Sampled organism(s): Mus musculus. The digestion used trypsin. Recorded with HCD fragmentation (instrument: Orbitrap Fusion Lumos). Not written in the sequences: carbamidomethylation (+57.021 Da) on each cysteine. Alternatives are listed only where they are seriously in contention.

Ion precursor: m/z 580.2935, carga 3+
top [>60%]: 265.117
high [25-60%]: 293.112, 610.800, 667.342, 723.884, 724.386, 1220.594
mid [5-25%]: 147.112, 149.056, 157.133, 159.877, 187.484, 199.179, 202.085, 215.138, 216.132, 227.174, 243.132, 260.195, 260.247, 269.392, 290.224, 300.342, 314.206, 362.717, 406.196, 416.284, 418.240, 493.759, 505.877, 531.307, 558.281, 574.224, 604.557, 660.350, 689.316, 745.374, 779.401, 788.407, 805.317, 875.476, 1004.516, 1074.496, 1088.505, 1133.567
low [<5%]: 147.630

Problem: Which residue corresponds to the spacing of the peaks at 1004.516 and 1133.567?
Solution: The step is 129.051; glutamate (E) has residue mass 129.043 and matches it.

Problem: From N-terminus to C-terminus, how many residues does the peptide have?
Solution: It has 15 residues.

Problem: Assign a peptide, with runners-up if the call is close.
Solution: YELLSEESKEN(deam)GVIK, very strong, 99%

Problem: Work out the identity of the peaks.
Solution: 147.112 (y1); 260.195 (y2); 416.284 (y4); 531.307 (y5); 660.350 (y6); 875.476 (y8); 1004.516 (y9); 1133.567 (y10); 1220.594 (y11); 610.800 (y11^2+); 667.342 (y12^2+); 723.884 (y13^2+); 788.407 (y14^2+); 293.112 (b2); 406.196 (b3); 493.759 (y9-H2O^2+); 558.281 (y10-H2O^2+); 779.401 (y14-H2O^2+); 265.117 (a2); 199.179 (internal LL-CO); 215.138 (internal EL-CO); 216.132 (internal SK); 227.174 (internal LL); 243.132 (internal EL); 314.206 (internal LLS); 724.386 (y13^2+ isotope)